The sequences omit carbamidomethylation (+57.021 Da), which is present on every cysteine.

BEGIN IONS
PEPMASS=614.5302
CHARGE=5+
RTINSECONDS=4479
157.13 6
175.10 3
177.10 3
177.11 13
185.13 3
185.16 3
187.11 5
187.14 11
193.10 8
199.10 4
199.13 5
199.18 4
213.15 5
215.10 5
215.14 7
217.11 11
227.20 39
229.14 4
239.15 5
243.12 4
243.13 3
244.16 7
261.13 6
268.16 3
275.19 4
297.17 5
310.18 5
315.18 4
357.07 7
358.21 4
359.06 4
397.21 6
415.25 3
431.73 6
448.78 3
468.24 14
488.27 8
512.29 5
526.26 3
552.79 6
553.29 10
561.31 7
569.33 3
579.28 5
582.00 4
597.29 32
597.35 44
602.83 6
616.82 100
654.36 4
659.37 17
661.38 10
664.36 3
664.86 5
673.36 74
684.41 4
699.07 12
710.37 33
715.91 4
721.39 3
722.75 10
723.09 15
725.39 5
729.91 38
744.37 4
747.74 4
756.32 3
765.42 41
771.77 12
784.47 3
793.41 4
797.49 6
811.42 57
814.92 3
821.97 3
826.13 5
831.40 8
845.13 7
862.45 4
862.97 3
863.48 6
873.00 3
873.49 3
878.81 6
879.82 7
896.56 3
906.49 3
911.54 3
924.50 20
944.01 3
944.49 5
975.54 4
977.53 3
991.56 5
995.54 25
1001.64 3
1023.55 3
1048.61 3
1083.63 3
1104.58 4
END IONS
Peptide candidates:
* VDGYTGYFALCAAIKRAIKEGVDVINPK, 90%
Modified residues: only the fixed ones | Elemental formula: C139H222N36O40S | Precursor error: -0.6 ppm | Share of listed intensity explained: 16% | Bond coverage: 12 of 27 | Precursor neutral mass: 3067.615 Da | Order taken from the database: V1-D2, G3-Y4, A12-G21, V22-I25, P27-K28
Annotated peaks: a2 = 187.11; b2 = 215.10; y2 = 244.16; y3 = 358.21; y11-H2O^2 = 597.35; y18^3 = 661.38; y19^3 = 699.07; y20^3 = 722.75; y20^3 M+1 = 723.09; b7 = 756.32; y21^3 = 771.77; y7 = 784.47; y22^3 = 826.13; y23^3 = 845.13; y24^3 = 878.81; y17^2 = 911.54; y18^2 = 991.56; y20^2 = 1083.63
Probable second peptide in the scan: ARPSIEAHLEQILAITIEASYK, charge 4, m/z 614.09; its peaks: y2 = 310.18; y3 = 397.21; y4 = 468.24; y5 = 597.29; b6 = 654.36; y6 = 710.37; b7 = 725.39; y7 = 811.42; b8 = 862.45; y8 = 924.50; b9 = 975.54; y9 = 995.54; b10 = 1104.58

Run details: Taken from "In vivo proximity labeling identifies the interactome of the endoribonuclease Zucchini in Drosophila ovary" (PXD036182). The sample is from Drosophila melanogaster. Experimental condition: material: ovary; extract: streptavidin-enriched biotinylated peptides. The digestion used trypsin. Measured on Orbitrap Eclipse (HCD).